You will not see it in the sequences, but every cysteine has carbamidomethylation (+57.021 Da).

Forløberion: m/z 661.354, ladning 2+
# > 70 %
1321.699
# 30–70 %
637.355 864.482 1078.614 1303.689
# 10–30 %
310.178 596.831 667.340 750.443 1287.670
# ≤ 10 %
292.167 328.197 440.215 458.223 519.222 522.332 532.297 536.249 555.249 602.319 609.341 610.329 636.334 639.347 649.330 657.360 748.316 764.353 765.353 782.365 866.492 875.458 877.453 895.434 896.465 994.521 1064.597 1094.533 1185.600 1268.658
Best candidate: ENK[+86.0368]NIDLVYK (highly likely)
Modifications: hydroxyisobutyrylation on K3 | Chemical formula: C59H96N14O20 | Matched intensity: 66% | Cleavages seen: 7 of 9 | Species: Mus musculus | Measured neutral mass: 1320.693 Da | Order not fixed by the main ion series: L7-V8, Y9-K10
Fragment ions: 1321.699 [p]; 864.482 [y7]; 637.355 [y5]; 1078.614 [y8]; 750.443 [y6]; 310.178 [y2]; 667.340 [b5-18]; 596.831 [y9(2+)]; 458.223 [b3]; 782.365 [b6-18]; 522.332 [y4]; 555.249 [b4-17]; 440.215 [b3-18]; 994.521 [b8-18]; 292.167 [y2-18]

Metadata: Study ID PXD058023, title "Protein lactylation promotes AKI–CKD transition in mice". The sample is from Mus musculus. Sample details: material: kidney. Digestion of the proteins employed trypsin. The instrument in this experiment was timsTOF Pro. Peaks come from MaxQuant's processed lists, in which most multiply charged fragments are given as 1+.